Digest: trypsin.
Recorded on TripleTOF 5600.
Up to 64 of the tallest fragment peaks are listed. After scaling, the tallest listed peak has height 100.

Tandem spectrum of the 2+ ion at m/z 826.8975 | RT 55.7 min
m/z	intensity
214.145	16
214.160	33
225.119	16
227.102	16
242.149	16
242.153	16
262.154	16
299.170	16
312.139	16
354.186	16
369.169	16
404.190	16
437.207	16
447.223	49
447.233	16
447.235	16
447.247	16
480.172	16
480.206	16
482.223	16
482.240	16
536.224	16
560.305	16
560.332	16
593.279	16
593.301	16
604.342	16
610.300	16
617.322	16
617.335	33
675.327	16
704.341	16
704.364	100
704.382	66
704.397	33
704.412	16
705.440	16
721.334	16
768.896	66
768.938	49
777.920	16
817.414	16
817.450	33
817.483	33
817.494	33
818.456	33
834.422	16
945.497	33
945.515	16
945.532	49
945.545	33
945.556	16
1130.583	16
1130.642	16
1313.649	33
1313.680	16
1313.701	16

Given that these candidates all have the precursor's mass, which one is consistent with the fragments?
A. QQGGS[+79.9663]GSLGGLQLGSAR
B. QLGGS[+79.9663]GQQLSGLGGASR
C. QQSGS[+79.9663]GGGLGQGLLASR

B - QLGGS[+79.9663]GQQLSGLGGASR.

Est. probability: 99%
Fragment annotation: 225.119 = b2-NH3; 242.149 = b2; 262.154 = y2; 299.170 = b3; 447.233 = y5; 482.240 = b6-H3PO4; 560.305 = y6; 610.300 = b7-H3PO4; 617.335 = y7; 704.364 = y8; 817.450 = y9; 818.456 = y9 iso1; 945.515 = y10; 1130.583 = y12; 1313.649 = y15-H3PO4